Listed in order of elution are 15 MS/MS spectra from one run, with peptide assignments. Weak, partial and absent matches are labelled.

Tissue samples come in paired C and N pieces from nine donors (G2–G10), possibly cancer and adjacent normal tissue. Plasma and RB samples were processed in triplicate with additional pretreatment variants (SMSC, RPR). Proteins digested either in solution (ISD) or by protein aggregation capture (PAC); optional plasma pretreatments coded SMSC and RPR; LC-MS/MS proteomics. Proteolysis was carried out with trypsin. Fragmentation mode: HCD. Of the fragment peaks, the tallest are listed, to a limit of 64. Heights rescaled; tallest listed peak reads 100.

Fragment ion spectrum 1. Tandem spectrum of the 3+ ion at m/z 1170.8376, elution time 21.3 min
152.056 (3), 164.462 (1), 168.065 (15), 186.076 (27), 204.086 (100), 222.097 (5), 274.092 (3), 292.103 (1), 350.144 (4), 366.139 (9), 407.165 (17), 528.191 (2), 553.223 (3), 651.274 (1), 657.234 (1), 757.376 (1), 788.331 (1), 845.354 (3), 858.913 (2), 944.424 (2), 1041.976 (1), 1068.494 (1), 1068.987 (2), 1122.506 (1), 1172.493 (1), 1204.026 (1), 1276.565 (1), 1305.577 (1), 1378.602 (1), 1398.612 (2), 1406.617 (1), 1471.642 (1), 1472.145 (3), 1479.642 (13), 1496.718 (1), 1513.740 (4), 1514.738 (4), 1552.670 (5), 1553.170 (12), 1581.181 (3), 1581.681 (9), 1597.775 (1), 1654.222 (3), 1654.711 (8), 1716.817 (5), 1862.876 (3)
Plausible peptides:
1) NITQIVGHSGC[Carbamidomethyl]EAK with an N-glycan of about 1997 Da, composition not settled [fairly confident]
What each peak is: oxonium HexNAc-2H2O 168.065 | oxonium HexNAc-H2O 186.076 | oxonium HexNAc 204.086 | oxonium HexHexNAc 366.139 | oxonium Hex2HexNAc 528.191 | y6 651.274 | Y0(2+) 757.376 | y7 788.331 | y8 845.354 | Y1(2+) 858.913 | y9 944.424 | Y4(2+) 1122.506 | Y0 1513.740 | Y0 13C 1514.738 | Y1 1716.817 | Y1+Fuc 1862.876

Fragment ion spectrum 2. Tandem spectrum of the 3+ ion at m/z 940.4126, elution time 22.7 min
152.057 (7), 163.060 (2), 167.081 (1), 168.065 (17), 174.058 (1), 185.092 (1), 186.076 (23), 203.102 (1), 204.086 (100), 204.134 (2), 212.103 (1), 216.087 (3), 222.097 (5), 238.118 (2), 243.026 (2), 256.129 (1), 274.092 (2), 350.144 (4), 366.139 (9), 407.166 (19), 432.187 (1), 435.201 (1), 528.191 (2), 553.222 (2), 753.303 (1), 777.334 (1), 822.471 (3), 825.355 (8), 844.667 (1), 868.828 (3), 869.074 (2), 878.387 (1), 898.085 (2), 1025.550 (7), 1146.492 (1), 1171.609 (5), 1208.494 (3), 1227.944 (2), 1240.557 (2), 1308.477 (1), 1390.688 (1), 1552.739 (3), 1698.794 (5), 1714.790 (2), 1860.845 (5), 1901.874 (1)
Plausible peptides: no confident match

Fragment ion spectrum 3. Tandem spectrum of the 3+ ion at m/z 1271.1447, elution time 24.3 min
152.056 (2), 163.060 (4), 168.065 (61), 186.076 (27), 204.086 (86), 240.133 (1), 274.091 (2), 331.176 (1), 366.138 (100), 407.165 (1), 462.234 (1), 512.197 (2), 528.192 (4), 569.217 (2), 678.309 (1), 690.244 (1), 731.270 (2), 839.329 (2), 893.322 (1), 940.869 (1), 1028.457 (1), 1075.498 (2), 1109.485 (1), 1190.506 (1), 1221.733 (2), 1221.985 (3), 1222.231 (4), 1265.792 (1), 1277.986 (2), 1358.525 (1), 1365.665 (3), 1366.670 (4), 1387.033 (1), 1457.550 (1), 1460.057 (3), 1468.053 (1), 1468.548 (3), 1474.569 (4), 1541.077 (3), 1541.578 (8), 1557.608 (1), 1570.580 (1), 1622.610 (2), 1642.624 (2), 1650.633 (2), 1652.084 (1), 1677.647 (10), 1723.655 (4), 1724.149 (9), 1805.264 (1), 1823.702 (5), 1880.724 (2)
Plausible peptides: none found

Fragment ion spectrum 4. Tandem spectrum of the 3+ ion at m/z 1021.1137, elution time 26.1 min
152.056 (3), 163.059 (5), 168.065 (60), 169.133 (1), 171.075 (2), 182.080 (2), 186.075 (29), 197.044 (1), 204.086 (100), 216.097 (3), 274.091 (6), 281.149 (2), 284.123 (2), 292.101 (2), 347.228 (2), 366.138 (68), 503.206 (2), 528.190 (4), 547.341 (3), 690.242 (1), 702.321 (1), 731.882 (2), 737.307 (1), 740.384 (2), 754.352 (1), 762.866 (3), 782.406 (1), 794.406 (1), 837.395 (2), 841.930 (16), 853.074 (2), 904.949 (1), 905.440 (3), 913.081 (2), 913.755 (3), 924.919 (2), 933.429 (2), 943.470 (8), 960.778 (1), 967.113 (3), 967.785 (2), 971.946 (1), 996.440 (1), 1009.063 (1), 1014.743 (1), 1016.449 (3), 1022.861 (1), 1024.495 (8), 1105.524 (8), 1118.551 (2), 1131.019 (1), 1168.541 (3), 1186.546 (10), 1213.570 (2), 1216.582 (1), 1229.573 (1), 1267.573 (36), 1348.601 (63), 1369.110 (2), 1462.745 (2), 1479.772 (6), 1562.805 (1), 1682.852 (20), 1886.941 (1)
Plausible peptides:
1) SQNDKFNVSLTVK carrying about 1582 Da of N-glycan of unsettled composition [fairly confident]
What each peak is: oxonium HexNAc-2H2O 168.065 | oxonium HexNAc-H2O 186.075 | oxonium HexNAc 204.086 | b2 216.097 | y3 347.228 | oxonium HexHexNAc 366.138 | oxonium Hex2HexNAc 528.190 | y5 547.341 | b6-H2O 702.321 | Y0(2+) 740.384 | Y1(2+) 841.930 | b8 933.429 | Y2(2+) 943.470 | Y3(2+) 1024.495 | Y4(2+) 1105.524 | Y5(2+) 1186.546 | b11-H2O 1216.582 | Y0 1479.772 | Y1 1682.852

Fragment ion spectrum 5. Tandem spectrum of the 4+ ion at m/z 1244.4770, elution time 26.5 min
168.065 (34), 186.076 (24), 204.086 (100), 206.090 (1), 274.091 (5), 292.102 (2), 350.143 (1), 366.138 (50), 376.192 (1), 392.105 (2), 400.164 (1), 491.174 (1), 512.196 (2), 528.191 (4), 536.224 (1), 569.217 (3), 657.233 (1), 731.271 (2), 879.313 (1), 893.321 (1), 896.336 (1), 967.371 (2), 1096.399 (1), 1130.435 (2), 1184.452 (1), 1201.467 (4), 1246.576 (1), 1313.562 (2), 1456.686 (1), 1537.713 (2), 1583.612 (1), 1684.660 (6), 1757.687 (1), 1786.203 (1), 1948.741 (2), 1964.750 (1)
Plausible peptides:
1) C[Carbamidomethyl]AC[Carbamidomethyl]VYNGAAYAPGATYSTDC[Carbamidomethyl]TNC[Carbamidomethyl]TC[Carbamidomethyl]SGGR with an N-glycan of about 1810 Da, composition not settled [fairly confident]
What each peak is: oxonium HexNAc-2H2O 168.065 | oxonium HexNAc-H2O 186.076 | oxonium HexNAc 204.086 | oxonium HexHexNAc 366.138 | y4 376.192 | b3 392.105 | b4 491.174 | oxonium HexHexNAcFuc 512.196 | oxonium Hex2HexNAc 528.191 | y5 536.224 | b8-NH3 879.313 | b8 896.336 | b9 967.371 | b10 1130.435 | b11-NH3 1184.452 | b11 1201.467 | Y1(2+) 1684.660 | Y1+Fuc(2+) 1757.687 | Y2(2+) 1786.203 | y18 1964.750

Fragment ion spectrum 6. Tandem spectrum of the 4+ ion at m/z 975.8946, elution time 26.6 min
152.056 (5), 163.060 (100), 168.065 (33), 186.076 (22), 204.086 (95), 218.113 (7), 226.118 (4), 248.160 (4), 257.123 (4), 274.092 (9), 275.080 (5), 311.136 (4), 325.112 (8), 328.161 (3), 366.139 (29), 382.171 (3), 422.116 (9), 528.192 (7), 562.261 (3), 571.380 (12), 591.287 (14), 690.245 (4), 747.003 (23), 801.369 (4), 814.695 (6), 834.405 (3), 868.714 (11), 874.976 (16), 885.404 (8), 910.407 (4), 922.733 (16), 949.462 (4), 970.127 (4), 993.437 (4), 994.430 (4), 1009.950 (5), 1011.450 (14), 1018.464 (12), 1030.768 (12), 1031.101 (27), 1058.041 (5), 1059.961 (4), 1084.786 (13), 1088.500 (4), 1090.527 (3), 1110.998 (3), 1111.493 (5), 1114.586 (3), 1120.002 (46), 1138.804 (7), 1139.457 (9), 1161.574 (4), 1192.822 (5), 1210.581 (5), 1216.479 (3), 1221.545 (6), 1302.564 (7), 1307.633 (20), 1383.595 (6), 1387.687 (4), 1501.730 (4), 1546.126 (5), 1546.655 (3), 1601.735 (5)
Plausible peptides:
1) C[Carbamidomethyl]NM[Oxidation]INGTDGDSFHPLITK carrying about 1865 Da of N-glycan of unsettled composition [fairly confident]
What each peak is: oxonium HexNAc-2H2O 168.065 | oxonium HexNAc-H2O 186.076 | oxonium HexNAc 204.086 | y2 248.160 | b2 275.080 | oxonium HexHexNAc 366.139 | b3 422.116 | oxonium Hex2HexNAc 528.192 | y5 571.380 | Y1(3+) 747.003 | Y2(3+) 814.695 | Y3(3+) 868.714 | Y4(3+) 922.733 | Y0(2+) 1018.464 | y10 1114.586 | Y1(2+) 1120.002 | Y2(2+) 1221.545 | Y3(2+) 1302.564 | Y4(2+) 1383.595 | y13 1387.687 | y14 1501.730

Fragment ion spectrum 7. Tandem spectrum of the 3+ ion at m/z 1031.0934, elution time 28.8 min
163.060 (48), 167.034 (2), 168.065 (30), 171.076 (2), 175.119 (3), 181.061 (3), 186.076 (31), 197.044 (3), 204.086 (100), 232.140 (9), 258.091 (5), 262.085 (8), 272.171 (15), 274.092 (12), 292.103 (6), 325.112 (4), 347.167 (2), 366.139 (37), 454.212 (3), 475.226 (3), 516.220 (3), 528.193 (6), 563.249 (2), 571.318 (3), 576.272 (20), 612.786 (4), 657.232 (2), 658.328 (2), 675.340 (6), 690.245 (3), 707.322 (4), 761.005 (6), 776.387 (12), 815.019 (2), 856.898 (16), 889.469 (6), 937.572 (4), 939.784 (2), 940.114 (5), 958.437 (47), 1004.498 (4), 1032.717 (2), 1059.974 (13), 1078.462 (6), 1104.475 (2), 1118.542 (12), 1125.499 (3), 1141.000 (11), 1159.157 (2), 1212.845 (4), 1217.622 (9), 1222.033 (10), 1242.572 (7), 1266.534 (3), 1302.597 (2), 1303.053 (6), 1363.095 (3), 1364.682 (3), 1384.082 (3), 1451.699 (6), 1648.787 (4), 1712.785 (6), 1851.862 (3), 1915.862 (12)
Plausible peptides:
1) NM[Oxidation]SFVNDLTVTQDGR carrying about 1378 Da of N-glycan of unsettled composition [fairly confident]
What each peak is: oxonium HexNAc-2H2O 168.065 | y1 175.119 | oxonium HexNAc-H2O 186.076 | oxonium HexNAc 204.086 | y2 232.140 | b2 262.085 | y3 347.167 | oxonium HexHexNAc 366.139 | y4 475.226 | oxonium Hex2HexNAc 528.193 | y5 576.272 | y6 675.340 | Y3(3+) 761.005 | y7 776.387 | Y4(3+) 815.019 | Y0(2+) 856.898 | y8 889.469 | Y1(2+) 958.437 | y9 1004.498 | Y2(2+) 1059.974 | y10 1118.542 | Y3(2+) 1141.000 | y11 1217.622 | Y4(2+) 1222.033 | Y5(2+) 1303.053 | y12 1364.682 | y13 1451.699 | Y0 1712.785 | Y1 1915.862

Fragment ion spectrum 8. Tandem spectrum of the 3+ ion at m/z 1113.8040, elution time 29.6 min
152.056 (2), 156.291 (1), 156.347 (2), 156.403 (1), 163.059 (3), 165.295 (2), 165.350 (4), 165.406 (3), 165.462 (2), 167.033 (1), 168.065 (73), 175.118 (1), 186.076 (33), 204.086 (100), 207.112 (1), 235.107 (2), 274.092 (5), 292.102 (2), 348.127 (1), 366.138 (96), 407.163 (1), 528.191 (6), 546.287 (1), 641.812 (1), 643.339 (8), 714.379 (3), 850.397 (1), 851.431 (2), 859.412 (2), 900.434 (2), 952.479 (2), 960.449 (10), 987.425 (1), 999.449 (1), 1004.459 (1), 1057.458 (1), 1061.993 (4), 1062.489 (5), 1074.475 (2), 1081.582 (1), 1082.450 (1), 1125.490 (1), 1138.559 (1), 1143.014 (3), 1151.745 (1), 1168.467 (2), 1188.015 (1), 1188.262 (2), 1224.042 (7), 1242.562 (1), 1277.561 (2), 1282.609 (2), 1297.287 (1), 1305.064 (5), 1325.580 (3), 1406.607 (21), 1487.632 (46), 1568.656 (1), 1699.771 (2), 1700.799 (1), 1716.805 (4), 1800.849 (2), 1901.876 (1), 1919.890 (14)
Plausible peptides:
1) SFMVNWTHAPGNVEK carrying about 1623 Da of N-glycan of unsettled composition [fairly confident]
What each peak is: oxonium HexNAc-2H2O 168.065 | oxonium HexNAc-H2O 186.076 | oxonium HexNAc 204.086 | a2 207.112 | b2 235.107 | oxonium HexHexNAc 366.138 | oxonium Hex2HexNAc 528.191 | y5 546.287 | y6 643.339 | y7 714.379 | y8 851.431 | y9 952.479 | Y1(2+) 960.449 | b9-NH3 1057.458 | Y2(2+) 1061.993 | Y2(2+) 13C 1062.489 | b9 1074.475 | y10 1138.559 | Y3(2+) 1143.014 | Y4(2+) 1224.042 | Y5(2+) 1305.064 | b12-NH3 1325.580 | Y0 1716.805 | Y1 1919.890

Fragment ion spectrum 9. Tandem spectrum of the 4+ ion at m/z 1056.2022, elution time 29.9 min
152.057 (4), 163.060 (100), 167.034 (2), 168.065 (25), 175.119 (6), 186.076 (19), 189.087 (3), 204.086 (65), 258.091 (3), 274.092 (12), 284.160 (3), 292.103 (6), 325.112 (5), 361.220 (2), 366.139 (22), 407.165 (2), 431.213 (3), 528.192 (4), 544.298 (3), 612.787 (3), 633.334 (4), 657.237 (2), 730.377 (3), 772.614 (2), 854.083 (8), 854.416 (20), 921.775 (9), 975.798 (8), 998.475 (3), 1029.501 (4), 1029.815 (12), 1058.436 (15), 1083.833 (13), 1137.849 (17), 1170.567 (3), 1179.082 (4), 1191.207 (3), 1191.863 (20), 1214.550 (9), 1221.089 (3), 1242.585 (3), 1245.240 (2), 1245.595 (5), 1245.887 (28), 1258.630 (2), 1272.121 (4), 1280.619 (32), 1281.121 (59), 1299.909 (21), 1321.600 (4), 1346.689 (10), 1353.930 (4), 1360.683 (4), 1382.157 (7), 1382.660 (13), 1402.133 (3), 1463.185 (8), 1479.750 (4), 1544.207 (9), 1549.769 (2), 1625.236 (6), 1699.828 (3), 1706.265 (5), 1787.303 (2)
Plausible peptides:
1) TSLELWMHTDPVSQKNESVR, glycosylated (about 1865 Da of glycan, composition uncertain) [fairly confident]
What each peak is: oxonium HexNAc-2H2O 168.065 | y1 175.119 | oxonium HexNAc-H2O 186.076 | b2 189.087 | oxonium HexNAc 204.086 | b3-H2O 284.160 | y3 361.220 | oxonium HexHexNAc 366.139 | b4 431.213 | oxonium Hex2HexNAc 528.192 | b5 544.298 | b6 730.377 | Y4(4+) 772.614 | Y1(3+) 854.083 | Y1(3+) 13C 854.416 | Y2(3+) 921.775 | Y3(3+) 975.798 | b8 998.475 | Y4(3+) 1029.815 | Y5(3+) 1083.833 | Y0(2+) 1179.082 | b10 1214.550 | y11 1258.630 | Y1(2+) 1280.619 | Y1(2+) 13C 1281.121 | Y2(2+) 1382.157 | Y2(2+) 13C 1382.660 | Y3(2+) 1463.185 | Y4(2+) 1544.207 | Y5(2+) 1625.236

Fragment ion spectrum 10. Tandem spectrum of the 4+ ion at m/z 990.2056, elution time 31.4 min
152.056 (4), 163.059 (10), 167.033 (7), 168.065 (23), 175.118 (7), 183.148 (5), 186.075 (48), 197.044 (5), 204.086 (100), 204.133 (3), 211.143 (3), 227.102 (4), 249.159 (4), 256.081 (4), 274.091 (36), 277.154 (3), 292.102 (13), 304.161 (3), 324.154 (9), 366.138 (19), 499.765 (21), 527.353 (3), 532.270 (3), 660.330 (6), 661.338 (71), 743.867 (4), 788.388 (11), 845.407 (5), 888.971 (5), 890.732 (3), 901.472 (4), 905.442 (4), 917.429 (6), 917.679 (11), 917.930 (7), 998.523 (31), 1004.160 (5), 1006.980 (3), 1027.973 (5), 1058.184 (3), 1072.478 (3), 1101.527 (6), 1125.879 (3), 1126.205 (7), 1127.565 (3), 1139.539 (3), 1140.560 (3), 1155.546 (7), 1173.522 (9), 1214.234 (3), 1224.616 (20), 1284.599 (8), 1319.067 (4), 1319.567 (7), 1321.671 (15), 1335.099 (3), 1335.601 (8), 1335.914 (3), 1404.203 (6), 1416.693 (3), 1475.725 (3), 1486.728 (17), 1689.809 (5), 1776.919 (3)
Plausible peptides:
1) LYAPT[Glycan:O-HexNAc2Hex1NeuAc2]HKEAEFQAPPEPIQQEVER [fairly confident]
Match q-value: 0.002
What each peak is: oxonium HexNAc-2H2O 168.065 | y1 175.118 | PI-CO internal 183.148 | oxonium HexNAc-H2O 186.075 | oxonium HexNAc 204.086 | PI internal 211.143 | PE internal 227.102 | a2 249.159 | oxonium NeuAc-H2O 274.091 | b2 277.154 | oxonium NeuAc 292.102 | y2 304.161 | PPE internal 324.154 | oxonium HexHexNAc 366.138 | y8(2+) 499.765 | y4 532.270 | y5 660.330 | y11(2+) 661.338 | b13(2+) 743.867 | y6 788.388 | y7 901.472 | b16(2+) 905.442 | y8 998.523 | Y1(3+) 1004.160 | y9 1127.565 | b10 1140.560 | y10 1224.616 | y11 1321.671 | Y0(2+) 1404.203 | b13 1486.728

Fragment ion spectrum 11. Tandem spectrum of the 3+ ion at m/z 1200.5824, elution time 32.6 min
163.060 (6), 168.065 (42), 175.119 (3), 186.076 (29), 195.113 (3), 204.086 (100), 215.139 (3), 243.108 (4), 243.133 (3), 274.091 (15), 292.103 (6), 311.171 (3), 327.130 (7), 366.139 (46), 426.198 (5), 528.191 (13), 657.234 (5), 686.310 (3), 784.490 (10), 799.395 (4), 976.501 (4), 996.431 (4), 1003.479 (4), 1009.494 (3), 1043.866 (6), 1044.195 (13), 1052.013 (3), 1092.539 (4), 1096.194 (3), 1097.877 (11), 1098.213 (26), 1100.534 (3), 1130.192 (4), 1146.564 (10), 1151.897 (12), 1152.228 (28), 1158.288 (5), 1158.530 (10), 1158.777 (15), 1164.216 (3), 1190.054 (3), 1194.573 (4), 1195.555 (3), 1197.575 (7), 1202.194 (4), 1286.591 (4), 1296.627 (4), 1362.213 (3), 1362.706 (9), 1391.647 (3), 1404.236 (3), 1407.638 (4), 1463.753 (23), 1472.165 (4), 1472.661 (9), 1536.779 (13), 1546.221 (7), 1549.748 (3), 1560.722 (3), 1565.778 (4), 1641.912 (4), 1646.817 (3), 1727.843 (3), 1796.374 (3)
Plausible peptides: no confident match

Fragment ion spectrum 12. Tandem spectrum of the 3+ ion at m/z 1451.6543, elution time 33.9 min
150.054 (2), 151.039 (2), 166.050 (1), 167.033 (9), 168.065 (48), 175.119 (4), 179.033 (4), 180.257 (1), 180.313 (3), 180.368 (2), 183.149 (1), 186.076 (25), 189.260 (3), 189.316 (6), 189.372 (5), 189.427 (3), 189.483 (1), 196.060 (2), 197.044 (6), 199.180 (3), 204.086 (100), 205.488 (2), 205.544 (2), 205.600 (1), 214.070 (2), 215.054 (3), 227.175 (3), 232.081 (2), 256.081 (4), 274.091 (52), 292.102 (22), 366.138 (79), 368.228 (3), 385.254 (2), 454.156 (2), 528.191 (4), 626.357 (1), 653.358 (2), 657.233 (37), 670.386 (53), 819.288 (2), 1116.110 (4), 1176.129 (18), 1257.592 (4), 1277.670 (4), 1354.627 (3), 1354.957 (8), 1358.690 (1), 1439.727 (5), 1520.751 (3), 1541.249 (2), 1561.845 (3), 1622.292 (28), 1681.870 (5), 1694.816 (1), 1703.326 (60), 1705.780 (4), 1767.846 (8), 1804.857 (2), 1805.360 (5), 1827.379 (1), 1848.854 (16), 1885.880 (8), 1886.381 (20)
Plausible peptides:
1) IIVPLNNREN[Glycan:HexNAc4Hex5NeuAc2]ISDPTSPLR [fairly confident]
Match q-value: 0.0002
What each peak is: oxonium HexNAc-2H2O 168.065 | y1 175.119 | oxonium HexNAc-H2O 186.076 | a2 199.180 | oxonium HexNAc 204.086 | b2 227.175 | oxonium NeuAc-H2O 274.091 | oxonium NeuAc 292.102 | oxonium HexHexNAc 366.138 | y3-NH3 368.228 | y3 385.254 | oxonium Hex2HexNAc 528.191 | y6-NH3 653.358 | oxonium HexHexNAcNeuAc 657.233 | y6 670.386 | Y1(2+) 1176.129 | Y2(2+) 1277.670 | Y3(2+) 1358.690 | Y4(2+) 1439.727 | Y5(2+) 1520.751

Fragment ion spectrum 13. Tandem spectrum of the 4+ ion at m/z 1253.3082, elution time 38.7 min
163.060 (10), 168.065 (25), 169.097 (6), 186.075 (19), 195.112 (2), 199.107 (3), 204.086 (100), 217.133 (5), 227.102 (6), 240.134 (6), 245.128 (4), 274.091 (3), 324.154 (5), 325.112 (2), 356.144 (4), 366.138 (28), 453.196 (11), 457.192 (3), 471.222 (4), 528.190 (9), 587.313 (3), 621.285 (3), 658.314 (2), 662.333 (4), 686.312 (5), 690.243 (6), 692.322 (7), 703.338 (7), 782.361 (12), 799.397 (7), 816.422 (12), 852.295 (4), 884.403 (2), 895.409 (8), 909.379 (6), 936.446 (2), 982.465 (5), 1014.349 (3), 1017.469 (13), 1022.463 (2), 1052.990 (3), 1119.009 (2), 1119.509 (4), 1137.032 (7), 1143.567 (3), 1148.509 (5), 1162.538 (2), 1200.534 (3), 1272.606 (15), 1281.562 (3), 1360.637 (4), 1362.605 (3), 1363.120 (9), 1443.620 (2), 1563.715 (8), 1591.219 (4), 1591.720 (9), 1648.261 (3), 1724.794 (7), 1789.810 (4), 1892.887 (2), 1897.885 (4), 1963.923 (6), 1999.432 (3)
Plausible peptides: none found

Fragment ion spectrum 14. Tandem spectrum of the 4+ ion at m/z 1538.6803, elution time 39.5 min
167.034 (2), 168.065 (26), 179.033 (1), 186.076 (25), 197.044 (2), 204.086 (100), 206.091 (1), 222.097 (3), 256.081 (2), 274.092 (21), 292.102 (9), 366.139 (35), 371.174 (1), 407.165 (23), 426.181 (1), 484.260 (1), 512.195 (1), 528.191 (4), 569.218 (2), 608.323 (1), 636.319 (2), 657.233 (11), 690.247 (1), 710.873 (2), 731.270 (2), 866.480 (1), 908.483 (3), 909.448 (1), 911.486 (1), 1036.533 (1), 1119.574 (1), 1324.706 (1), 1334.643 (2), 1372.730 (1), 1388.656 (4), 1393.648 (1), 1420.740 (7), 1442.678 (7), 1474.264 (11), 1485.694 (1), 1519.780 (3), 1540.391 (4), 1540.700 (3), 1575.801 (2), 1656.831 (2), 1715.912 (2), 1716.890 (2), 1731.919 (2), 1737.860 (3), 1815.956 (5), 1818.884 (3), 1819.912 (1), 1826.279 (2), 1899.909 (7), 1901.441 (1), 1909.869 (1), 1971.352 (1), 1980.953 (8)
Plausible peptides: unassigned

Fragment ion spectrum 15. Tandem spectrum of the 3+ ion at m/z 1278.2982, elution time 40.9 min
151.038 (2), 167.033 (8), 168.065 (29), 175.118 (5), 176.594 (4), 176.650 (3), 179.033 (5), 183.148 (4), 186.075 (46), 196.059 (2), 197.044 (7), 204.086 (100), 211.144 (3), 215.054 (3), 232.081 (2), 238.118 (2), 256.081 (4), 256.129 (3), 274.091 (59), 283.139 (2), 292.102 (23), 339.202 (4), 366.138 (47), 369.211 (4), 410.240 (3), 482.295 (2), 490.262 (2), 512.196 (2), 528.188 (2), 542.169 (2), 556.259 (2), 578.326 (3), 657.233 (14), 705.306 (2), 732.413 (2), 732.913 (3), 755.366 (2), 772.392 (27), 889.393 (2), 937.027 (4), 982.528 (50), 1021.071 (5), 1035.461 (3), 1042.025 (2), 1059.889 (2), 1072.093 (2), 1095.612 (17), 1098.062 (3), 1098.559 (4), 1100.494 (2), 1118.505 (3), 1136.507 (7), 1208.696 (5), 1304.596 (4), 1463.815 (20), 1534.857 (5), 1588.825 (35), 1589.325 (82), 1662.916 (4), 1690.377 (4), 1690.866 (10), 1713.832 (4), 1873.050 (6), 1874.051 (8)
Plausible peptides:
1) IEETTMTTQTPAPIQAPSAILPLPGQSVER with O-linked sugar of composition HexNAc1Hex1NeuAc1 (+656.228 Da); the site is not settled [fairly confident]
What each peak is: oxonium HexNAc-2H2O 168.065 | y1 175.118 | PI-CO internal 183.148 | oxonium HexNAc-H2O 186.075 | oxonium HexNAc 204.086 | PI internal 211.144 | APS-H2O internal 238.118 | APS internal 256.129 | oxonium NeuAc-H2O 274.091 | PGQ internal 283.139 | oxonium NeuAc 292.102 | PIQ internal 339.202 | oxonium HexHexNAc 366.138 | PSAI internal 369.211 | APIQ internal 410.240 | PSAIL internal 482.295 | y4 490.262 | b5-H2O 556.259 | PAPIQA internal 578.326 | oxonium HexHexNAcNeuAc 657.233 | b6 705.306 | y14(2+) 732.413 | y14(2+) 13C 732.913 | y7-NH3 755.366 | y7 772.392 | b8-H2O 889.393 | y18(2+) 937.027 | y9 982.528 | y20(2+) 1021.071 | b9 1035.461 | y10 1095.612 | b10-H2O 1118.505 | b10 1136.507 | y11 1208.696 | b12 1304.596 | y14 1463.815 | y15 1534.857 | Y0(2+) 1588.825 | Y0(2+) 13C 1589.325 | y16 1662.916 | Y1(2+) 1690.377 | Y1(2+) 13C 1690.866 | b16 1713.832 | y18 1873.050 | y18 13C 1874.051